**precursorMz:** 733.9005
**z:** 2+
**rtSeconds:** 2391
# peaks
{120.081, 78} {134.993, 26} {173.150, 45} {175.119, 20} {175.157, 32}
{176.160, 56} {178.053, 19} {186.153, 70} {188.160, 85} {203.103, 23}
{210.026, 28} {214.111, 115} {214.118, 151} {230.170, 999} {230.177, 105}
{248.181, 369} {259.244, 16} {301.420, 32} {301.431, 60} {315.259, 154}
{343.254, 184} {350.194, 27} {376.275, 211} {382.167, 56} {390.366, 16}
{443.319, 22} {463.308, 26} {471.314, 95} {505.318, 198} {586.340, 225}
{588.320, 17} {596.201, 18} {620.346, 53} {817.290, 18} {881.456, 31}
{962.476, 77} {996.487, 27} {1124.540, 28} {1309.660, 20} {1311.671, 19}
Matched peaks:
376.275  y1+
505.318  y2+
620.346  y3+
881.456  y5+
996.487  y6+
1124.540  y7+
343.254  b1+
471.314  b2+
586.340  b3+
962.476  b6+
315.259  a1+
443.319  a2+
120.081  Imm-F
230.170  cleaved tag
Rank 1: [+229.1629]-IQDFNDEK[+229.1629]
Confidence: 99%
Close rivals: none
Intensity explained: 62%
Backbone bonds with an ion: 6 of 7
Taxon: Mus musculus
Order not fixed by the main ion series: F4-N5

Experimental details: Sampled organism(s): Mus musculus. Experimental condition: run type: fraction series; material: hippocampus; time: 12 months of age; extract: RIPA-insoluble fraction (8 M urea, 2% SDS); tmt mix: wild type and N40K transgenic; fraction: 36. Digestion of the proteins employed trypsin. Instrument: Q Exactive HF (fragmentation by HCD).